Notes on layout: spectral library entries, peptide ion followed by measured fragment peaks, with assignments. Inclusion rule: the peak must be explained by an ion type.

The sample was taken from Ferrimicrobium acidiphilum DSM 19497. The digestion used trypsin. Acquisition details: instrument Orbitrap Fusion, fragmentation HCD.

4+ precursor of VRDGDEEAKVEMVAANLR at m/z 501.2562
544.3216:100% (y5)
473.2838:56% (y4)
614.7952:49% (b11^2)
680.3158:48% (b12^2)
872.3761:30% (b8)
402.2466:27% (y3)
729.8501:14% (b13^2)
801.3393:13% (b7)
643.3901:13% (y6)
1000.4697:9% (b9)
550.2743:8% (b10^2)
541.2697:8% (b10-H2O^2)
543.2537:8% (b5)
672.2988:7% (b6)
488.2552:6% (int KVEM)
671.3109:5% (b12-H2O^2)
175.1189:5% (y1)
272.6641:5% (y5^2)
385.2206:4% (y3-NH3)
288.2034:4% (y2)
527.2950:4% (y5-NH3)
765.8702:3% (b14^2 iso1)
605.7910:3% (b11-H2O^2)
229.1187:3% (int VE)
1099.5374:3% (b10)
765.3696:3% (b14^2)
360.1596:3% (int VEM)
Conf.: very high

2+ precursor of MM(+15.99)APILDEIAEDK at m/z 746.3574
1142.5948:100% (y10)
1213.6299:65% (y11)
279.0836:40% (b2)
350.1207:33% (b3)
932.4578:17% (y8)
571.8024:15% (y10^2)
819.3752:12% (y7)
607.3210:10% (y11^2)
714.3600:9% (prec-CH4SO^2)
1045.5428:7% (y9)
286.1224:6% (b3-CH4SO)
462.2204:6% (y4)
704.3477:5% (y6)
215.0850:4% (b2-CH4SO)
680.8381:4% (y12^2)
262.1402:4% (y2)
575.3052:3% (y5)
219.0799:3% (int M(+15.99)A)
560.2589:3% (b5)
1360.6646:3% (y12)
332.1102:3% (b3-H2O)
391.1832:2% (y3)
673.3429:2% (b6)
1124.5863:2% (y10-H2O)
191.0849:2% (int M(+15.99)A-CO)
568.2987:2% (int PILDE)
1195.6226:2% (y11-H2O)
439.2565:2% (int PILD)
Conf.: very high